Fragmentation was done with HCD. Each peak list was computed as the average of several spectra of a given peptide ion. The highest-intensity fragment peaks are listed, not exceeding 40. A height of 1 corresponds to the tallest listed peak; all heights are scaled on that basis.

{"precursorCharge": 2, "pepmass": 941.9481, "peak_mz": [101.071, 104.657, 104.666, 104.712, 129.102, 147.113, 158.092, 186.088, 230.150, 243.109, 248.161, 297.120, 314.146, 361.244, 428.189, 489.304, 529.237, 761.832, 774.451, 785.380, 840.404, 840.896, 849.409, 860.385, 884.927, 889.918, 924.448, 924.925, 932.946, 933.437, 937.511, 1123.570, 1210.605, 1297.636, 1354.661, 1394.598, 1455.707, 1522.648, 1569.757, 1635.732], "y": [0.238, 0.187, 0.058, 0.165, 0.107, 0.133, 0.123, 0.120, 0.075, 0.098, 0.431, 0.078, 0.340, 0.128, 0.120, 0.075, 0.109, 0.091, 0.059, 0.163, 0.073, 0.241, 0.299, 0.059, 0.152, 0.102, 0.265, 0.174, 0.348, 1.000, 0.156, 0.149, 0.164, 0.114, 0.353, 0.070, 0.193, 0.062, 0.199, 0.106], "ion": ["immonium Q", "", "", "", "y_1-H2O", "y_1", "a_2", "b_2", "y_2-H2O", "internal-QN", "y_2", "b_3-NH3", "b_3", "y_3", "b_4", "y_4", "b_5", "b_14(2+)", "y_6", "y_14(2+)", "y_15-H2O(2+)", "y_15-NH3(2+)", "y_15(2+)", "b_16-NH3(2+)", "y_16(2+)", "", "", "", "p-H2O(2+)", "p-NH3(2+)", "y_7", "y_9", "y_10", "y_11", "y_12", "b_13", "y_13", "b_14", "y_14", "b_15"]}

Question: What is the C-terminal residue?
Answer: It is lysine (K).

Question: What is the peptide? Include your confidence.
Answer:
* NAQNTGSSGEYREQITK - 99%

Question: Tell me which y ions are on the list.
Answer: y1, y2, y3, y4, y6, y7, y9, y10, y11, y12, y13, y14, y15 and y16.